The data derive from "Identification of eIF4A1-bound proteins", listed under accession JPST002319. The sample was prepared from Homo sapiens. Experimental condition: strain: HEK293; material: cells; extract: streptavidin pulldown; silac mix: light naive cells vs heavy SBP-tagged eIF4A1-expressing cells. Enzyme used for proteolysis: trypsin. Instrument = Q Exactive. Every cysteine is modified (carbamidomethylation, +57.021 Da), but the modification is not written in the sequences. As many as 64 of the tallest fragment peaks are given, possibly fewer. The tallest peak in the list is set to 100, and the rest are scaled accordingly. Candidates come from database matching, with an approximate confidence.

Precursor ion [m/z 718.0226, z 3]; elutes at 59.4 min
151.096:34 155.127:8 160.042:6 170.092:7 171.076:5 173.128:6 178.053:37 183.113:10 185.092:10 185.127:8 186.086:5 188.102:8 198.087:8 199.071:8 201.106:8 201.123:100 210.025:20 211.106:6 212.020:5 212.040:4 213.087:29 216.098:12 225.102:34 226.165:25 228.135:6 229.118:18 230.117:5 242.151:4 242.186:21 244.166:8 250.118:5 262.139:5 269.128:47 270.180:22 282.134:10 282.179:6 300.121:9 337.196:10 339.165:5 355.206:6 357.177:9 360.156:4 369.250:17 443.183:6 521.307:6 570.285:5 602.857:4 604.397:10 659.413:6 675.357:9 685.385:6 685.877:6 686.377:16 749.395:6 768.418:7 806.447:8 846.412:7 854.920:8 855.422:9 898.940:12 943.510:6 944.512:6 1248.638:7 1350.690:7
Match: DLQSPDFTTGFHSDK(+8.01)IEAK(+8.01) (0.99)
Theoretical neutral mass: 2151.0455 Da
Error: +0.2 ppm
Matched intensity: 34%
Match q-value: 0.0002
Protein match: Inhibitor of Bruton tyrosine kinase (IBTK, Q9P2D0)
Organism: Homo sapiens
Measured neutral mass: 2151.046 Da
Residues whose order the peaks leave open: D1-L2, P5-F7, T9-F11, S13-D14, K15-I16
Annotation: 155.127 = y1+; 226.165 = y2+; 355.206 = y3+; 604.397 = y5+; 806.447 = y7+; 943.510 = y8+; 1248.638 = y11+; 675.357 = y12++; 854.920 = y15++; 229.118 = b2+; 357.177 = b3+; 337.196 = y3-H2O+; 846.412 = y15-NH3++; 211.106 = b2-H2O+; 339.165 = b3-H2O+; 201.123 = a2+; 360.156 = int. PDF; 855.422 = y15++ M+1; 944.512 = y8+ M+1